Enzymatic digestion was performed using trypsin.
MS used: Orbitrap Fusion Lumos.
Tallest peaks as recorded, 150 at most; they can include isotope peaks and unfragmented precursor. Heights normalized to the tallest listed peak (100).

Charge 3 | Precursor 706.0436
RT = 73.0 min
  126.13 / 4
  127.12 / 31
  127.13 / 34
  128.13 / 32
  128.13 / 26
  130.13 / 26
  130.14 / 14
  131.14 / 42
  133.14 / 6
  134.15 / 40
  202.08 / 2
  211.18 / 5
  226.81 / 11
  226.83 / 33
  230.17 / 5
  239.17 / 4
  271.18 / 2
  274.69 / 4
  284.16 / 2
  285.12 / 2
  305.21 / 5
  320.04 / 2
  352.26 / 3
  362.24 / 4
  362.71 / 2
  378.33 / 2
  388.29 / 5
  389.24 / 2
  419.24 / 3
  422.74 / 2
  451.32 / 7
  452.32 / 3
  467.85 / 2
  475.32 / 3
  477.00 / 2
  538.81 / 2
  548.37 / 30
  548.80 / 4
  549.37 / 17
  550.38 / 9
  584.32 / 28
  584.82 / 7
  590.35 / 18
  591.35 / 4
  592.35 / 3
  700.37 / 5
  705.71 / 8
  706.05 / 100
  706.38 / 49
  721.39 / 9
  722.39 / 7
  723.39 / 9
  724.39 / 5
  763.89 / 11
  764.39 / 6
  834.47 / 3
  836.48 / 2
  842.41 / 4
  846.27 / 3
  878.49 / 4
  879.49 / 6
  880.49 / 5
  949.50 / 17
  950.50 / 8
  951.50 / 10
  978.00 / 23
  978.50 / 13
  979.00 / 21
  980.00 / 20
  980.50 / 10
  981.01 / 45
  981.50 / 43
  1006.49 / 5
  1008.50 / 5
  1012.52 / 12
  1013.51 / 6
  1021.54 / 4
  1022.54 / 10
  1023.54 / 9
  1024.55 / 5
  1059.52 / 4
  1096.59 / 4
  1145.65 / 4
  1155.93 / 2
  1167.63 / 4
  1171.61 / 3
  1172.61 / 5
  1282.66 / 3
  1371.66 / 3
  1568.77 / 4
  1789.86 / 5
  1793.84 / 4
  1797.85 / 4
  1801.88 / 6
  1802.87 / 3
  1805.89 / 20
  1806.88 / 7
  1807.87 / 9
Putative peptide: (tmtpro)-GIDMLDAPVSGGEPK(tmtpro) plus a sodium ion in place of a proton (+21.982 Da), site not determined
Confidence in the match: very likely, 90%
Fragment ions:
451.32 → y1
548.37 → y2
274.69 → y2(2+)
1096.59 → y8
548.80 → y8(2+)
1167.63 → y9
584.32 → y9(2+)
1282.66 → y10
763.89 → y12(2+)
362.24 → b1
475.32 → b2
590.35 → b3
721.39 → b4
834.47 → b5
949.50 → b6
1568.77 → b13
700.37 → parent-NH3(3+)
706.05 → parent(3+)
202.08 → int(SGG)
284.16 → int(PVS)
305.21 → whole tag
126.13 → reporter
127.12 → reporter
127.13 → reporter
128.13 → reporter
128.13 → reporter
130.13 → reporter
130.14 → reporter
131.14 → reporter
133.14 → reporter
134.15 → reporter
452.32 → y1 13C
549.37 → y2 13C
550.38 → y2 13C2
584.82 → y9(2+) 13C
591.35 → b3 13C
592.35 → b3 13C2
706.38 → parent(3+) 13C
722.39 → b4 13C
764.39 → y12(2+) 13C
950.50 → b6 13C
951.50 → b6 13C2